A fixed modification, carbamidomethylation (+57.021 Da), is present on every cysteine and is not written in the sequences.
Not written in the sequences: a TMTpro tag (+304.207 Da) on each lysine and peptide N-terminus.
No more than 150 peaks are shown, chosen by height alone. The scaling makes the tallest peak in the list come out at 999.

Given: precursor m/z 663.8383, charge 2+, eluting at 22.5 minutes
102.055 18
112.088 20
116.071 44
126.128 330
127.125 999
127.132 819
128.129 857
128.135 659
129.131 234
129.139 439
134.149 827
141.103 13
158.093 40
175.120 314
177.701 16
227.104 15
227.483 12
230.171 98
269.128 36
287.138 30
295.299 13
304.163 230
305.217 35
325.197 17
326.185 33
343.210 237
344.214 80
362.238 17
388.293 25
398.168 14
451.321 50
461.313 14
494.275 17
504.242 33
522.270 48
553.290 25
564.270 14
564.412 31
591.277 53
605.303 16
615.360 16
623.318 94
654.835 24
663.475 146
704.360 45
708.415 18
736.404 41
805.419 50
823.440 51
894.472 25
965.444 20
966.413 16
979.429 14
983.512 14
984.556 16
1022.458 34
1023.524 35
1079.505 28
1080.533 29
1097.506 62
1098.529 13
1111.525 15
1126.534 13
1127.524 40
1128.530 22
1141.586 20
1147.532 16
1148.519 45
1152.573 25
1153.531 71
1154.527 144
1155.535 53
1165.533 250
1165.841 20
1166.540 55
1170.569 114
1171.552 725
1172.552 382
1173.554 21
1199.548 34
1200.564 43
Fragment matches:
| m/z | ion |
|---|---|
| 175.120 | y1 +R |
| 304.163 | y2 +E |
| 504.242 | y4 +AE |
| 591.277 | y5 +S |
| 704.360 | y6 +L |
| 805.419 | y7 +T |
| 965.444 | y8 +C |
| 362.238 | b1 +G |
| 522.270 | b2 +C |
| 623.318 | b3 +T |
| 736.404 | b4 +L |
| 823.440 | b5 +S |
| 894.472 | b6 +A |
| 1023.524 | b7 +E |
| 1152.573 | b8 +E |
| 158.093 | y1-NH3 |
| 287.138 | y2-NH3 |
| 605.303 | b3-H2O |
| 494.275 | a2 |
| 654.835 | prec-H2O^2+ |
| 102.055 | E immonium |
| 112.088 | R-NH3 immonium |
| 305.217 | tag ion |
| 126.128 | tag reporter |
| 127.125 | tag reporter |
| 127.132 | tag reporter |
| 128.129 | tag reporter |
| 128.135 | tag reporter |
| 129.131 | tag reporter |
| 129.139 | tag reporter |
| 134.149 | tag reporter |
Candidate sequences: {"GCTLSAEER": "99%"}
Modified residues: only the fixed ones | Formula: C47[13C]7H92N14[15N]2O20S | Matched intensity: 66% | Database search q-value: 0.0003 | Source protein: Guanine nucleotide-binding protein G(o) subunit alpha (Gnao1, P18872) | Position in protein: 2-10

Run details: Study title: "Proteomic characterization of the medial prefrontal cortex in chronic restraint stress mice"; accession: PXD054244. The sample under study is from Mus musculus. Recorded for this sample: material: medial prefrontal cortex. Proteolytic enzyme: trypsin. Instrument = Orbitrap Fusion Lumos.